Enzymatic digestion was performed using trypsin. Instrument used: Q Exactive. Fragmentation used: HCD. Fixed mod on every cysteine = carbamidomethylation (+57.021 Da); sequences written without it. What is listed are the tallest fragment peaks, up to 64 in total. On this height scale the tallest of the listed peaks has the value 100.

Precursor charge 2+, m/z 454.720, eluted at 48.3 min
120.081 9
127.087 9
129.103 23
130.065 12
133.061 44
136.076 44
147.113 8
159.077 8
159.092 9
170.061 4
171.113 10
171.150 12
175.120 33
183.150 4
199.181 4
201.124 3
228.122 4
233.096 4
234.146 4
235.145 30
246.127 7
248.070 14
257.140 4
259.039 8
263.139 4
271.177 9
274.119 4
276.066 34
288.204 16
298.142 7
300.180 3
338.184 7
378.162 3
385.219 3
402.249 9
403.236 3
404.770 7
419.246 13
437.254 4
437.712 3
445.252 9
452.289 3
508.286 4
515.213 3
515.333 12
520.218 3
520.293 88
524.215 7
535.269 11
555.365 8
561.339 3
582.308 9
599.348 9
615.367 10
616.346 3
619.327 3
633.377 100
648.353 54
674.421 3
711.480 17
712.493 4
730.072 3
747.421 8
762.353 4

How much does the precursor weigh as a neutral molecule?
That works out to 907.425 Da: (m/z − 1.00728) × 2.

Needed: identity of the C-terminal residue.
The residue is arginine (R).

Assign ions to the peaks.
175.120 is y1, 288.204 is y2, 419.246 is y3, 520.293 is y4, 633.377 is y5, 276.066 is b2, 271.177 is y2-NH3, 615.367 is y5-H2O, 616.346 is y5-NH3, 248.070 is a2

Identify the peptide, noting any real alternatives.
1. DCLTMLR | 99%

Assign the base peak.
m/z 633.377 = y5; the last 5 residues (LTMLR), charge 1+.

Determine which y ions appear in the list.
y1, y2, y3, y4 and y5.

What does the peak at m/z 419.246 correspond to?
At m/z 419.246: y3, corresponding to the last 3 residues (MLR), charge 1+.

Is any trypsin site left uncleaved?
Missed cleavages: none.